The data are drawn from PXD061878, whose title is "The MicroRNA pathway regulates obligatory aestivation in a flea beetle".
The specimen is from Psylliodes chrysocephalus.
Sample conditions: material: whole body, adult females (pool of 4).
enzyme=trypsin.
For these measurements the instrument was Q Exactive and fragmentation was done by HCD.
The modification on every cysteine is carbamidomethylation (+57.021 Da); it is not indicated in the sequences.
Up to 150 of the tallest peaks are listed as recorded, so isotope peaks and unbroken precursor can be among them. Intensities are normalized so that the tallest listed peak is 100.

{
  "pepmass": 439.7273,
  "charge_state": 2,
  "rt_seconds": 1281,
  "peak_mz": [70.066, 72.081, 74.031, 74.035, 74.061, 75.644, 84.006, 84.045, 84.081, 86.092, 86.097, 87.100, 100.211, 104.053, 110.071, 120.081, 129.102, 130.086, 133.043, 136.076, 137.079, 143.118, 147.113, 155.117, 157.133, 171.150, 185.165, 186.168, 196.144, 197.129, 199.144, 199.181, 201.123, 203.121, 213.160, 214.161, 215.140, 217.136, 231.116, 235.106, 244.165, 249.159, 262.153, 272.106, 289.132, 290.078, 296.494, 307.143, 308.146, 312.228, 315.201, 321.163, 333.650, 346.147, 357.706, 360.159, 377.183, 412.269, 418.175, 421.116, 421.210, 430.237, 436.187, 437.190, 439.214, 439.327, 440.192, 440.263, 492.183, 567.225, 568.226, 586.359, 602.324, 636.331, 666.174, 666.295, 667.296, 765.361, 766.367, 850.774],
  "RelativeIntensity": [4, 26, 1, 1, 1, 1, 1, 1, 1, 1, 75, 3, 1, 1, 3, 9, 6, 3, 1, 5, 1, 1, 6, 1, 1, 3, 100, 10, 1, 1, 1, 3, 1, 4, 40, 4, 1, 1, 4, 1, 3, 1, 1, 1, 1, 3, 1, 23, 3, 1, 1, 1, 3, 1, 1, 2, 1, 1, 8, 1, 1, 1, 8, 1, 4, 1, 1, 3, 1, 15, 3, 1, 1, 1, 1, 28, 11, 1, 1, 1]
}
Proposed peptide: LVVMECK - 99%
Modified residues: only the fixed ones
Calculated mass: 877.4401 Da
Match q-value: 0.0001
Protein: non-specific serine/threonine protein kinase (PSYICH_LOCUS4557, A0A9P0CR31)
Organism: Psylliodes chrysocephalus
Precursor neutral mass: 877.440 Da
Labelled peaks: 147.11 = y1, 307.14 = y2, 436.19 = y3, 567.23 = y4, 666.30 = y5, 333.65 = y5²⁺, 765.36 = y6, 213.16 = b2, 312.23 = b3, 129.10 = y1-H2O, 130.09 = y1-NH3, 289.13 = y2-H2O, 418.18 = y3-H2O, 185.17 = a2, 171.15 = VV-CO internal, 199.14 = VV internal, 203.12 = VM-CO internal, 231.12 = VM internal, 290.08 = EC internal, 360.16 = VME internal, 72.08 = Imm-V, 84.05 = Imm-E-H2O, 84.08 = Imm-K-NH3, 86.10 = Imm-L/I, 104.05 = Imm-M, 133.04 = Imm-C(cam), 87.10 = Imm-L/I 13C, 186.17 = a2 13C, 214.16 = b2 13C, 308.15 = y2 13C, 437.19 = y3 13C, 568.23 = y4 13C, 667.30 = y5 13C, 766.37 = y6 13C